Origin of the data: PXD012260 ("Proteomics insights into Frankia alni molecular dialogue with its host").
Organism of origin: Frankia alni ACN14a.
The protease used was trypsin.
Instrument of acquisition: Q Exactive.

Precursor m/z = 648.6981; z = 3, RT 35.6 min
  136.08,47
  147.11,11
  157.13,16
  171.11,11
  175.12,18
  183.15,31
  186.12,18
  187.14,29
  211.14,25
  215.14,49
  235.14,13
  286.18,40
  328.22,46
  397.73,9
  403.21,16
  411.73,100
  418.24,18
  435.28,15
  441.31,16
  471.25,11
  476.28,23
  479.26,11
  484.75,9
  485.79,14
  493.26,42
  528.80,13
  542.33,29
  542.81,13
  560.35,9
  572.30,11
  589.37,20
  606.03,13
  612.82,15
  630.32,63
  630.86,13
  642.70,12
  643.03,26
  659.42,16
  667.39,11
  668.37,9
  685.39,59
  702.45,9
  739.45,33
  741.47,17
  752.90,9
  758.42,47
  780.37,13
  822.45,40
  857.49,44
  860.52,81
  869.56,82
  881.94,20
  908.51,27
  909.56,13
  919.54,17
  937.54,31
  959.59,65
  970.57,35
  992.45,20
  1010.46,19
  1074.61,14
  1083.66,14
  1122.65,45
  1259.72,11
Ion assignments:
| m/z | ion |
|---|---|
| 147.11 | y1 |
| 476.28 | y5 |
| 589.37 | y6 |
| 702.45 | y7 |
| 860.52 | y9 |
| 959.59 | y10 |
| 1122.65 | y11 |
| 1259.72 | y12 |
| 908.51 | y18^2+ |
| 186.12 | b2 |
| 471.25 | b5 |
| 572.30 | b6 |
| 685.39 | b7 |
| 822.45 | b8 |
| 411.73 | b8^2+ |
| 493.26 | b9^2+ |
| 667.39 | b7-H2O |
| 403.21 | b8-NH3^2+ |
| 484.75 | b9-NH3^2+ |
| 612.82 | b12-H2O^2+ |
| 642.70 | parent-H2O^3+ |
| 643.03 | parent-NH3^3+ |
| 171.11 | internal-AV |
| 136.08 | immonium Y |
Best match: KGDAVTIHYVGTLLGSGKK
Match confidence: highly likely, 90%
Modified residues: none; Error: -5.9 ppm; Matched intensity: 43%; Backbone bonds with an ion: 12 of 18; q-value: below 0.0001; Protein: Peptidyl-prolyl cis-trans isomerase (fklB, Q0RKE4); Position in protein: 19-37; Organism: Frankia alni; Observed mass: 1943.072 Da
Probably mixed in: TLILVKPDGVSR (2+), giving y1 175.12, b2 215.14, b3 328.22, y4 418.24, b4 441.31, y6 630.32, y7 758.42, y8 857.49, y9 970.57, y10 1083.66